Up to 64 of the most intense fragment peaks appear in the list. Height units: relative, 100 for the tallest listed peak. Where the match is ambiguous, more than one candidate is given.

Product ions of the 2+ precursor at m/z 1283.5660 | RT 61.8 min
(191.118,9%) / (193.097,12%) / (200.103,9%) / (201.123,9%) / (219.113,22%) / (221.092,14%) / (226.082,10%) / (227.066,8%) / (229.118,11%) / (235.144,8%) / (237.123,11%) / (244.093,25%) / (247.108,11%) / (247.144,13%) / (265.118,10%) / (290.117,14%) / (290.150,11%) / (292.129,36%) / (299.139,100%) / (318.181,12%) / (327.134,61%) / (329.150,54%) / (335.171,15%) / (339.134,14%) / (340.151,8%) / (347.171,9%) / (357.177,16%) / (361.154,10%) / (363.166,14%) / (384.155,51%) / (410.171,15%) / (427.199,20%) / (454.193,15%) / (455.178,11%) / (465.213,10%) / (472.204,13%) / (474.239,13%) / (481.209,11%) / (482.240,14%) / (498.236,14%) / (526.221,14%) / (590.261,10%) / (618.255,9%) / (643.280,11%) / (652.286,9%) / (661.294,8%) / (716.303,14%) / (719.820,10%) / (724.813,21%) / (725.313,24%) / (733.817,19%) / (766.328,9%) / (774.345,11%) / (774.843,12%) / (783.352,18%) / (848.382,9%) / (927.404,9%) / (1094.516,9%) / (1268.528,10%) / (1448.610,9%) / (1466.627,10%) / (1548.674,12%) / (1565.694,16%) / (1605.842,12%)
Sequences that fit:
1) QDLDAGTKDEETYVFAAGYYYF: high, 90%
Modifications: none; Matched intensity: 46%; Cleavages seen: 7 of 21; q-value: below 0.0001; Protein: Outer membrane protein (VSAL_I1132, B6EJ86); Protein positions: 311-332; Species: Aliivibrio salmonicida; Stretches of unproven order: Q1-D2, A5-T12, F15-Y20, Y21-F22
Ion assignments: int AAG at 200.103; b2-H2O at 226.082; b2-NH3 at 227.066; b2 at 244.093; int FAA at 290.150; int AGY at 292.129; int VFA at 318.181; y2 at 329.150; b3-NH3 at 340.151; int FAAG at 347.171; b3 at 357.177; int AAGY at 363.166; int GYY at 384.155; b4-H2O at 454.193; b4-NH3 at 455.178; b4 at 472.204; b12-H2O²⁺ at 643.280; b12²⁺ at 652.286; b13-H2O²⁺ at 724.813; b13-H2O²⁺ M+1 at 725.313; b13²⁺ at 733.817; b14-H2O²⁺ at 774.345; b14-NH3²⁺ at 774.843; b14²⁺ at 783.352; b9-NH3 at 927.404; b13-H2O at 1448.610; b13 at 1466.627; b14-NH3 at 1548.674; b14 at 1565.694

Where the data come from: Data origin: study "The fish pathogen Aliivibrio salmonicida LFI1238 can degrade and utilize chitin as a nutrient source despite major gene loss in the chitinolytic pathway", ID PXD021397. Origin (species): Aliivibrio salmonicida LFI1238. Recorded for this sample: strain: LFI1238; medium: minimal medium with 1% beta-chitin as sole carbon source; time: mid-exponential phase. For digestion, trypsin was used. Run on Q Exactive, fragmented with HCD.